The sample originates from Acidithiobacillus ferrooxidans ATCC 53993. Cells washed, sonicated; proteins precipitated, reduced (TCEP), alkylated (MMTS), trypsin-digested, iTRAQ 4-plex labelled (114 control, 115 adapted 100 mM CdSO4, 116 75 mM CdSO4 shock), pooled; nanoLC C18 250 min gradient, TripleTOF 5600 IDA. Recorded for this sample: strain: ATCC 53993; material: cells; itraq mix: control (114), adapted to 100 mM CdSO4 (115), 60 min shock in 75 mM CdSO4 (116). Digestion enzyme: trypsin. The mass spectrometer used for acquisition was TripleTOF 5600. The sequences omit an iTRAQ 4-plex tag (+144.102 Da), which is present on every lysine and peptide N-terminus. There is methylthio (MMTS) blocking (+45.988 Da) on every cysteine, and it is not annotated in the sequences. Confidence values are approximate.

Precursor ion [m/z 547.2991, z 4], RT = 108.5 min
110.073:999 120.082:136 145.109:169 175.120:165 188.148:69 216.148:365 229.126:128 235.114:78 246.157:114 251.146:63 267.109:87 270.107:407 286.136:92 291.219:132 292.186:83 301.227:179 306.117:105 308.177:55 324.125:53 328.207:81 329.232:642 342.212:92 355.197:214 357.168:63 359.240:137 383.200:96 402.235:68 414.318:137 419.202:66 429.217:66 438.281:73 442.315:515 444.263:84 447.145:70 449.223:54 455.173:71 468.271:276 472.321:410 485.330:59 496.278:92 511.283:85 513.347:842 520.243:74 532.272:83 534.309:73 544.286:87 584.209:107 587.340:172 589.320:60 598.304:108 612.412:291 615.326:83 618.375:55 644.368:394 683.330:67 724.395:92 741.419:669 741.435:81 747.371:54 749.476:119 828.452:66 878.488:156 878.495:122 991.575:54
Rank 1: AIIAVHEGMEIHPGDILAR
ID confidence: confident
Alternative assignments: none
Calculated monoisotopic mass: 2185.1799 Da; Precursor mass error: -5.8 ppm; Matched intensity: 71%; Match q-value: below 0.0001; Species: Acidithiobacillus ferrooxidans; Observed mass: 2185.167 Da; Residues the ladder does not order: E7-G8, M9-E10
What each peak is: imm(H) at 110.07 | tag ion at 145.11 | y1 at 175.12 | a1 at 188.15 | b1 at 216.15 | y2-NH3 at 229.13 | y2 at 246.16 | internal-HE at 267.11 | internal-PGD at 270.11 | b2 at 329.23 | y3-NH3 at 342.21 | y3 at 359.24 | a3 at 414.32 | b3 at 442.32 | b8 2+ at 468.27 | y4 at 472.32 | y9 2+ at 496.28 | b4 at 513.35 | y5 at 587.34 | b10-H2O 2+ at 589.32 | b5 at 612.41 | y6 at 644.37 | y7-NH3 at 724.40 | y7 at 741.42 | b6 at 749.48 | y8 at 878.49 | y9 at 991.58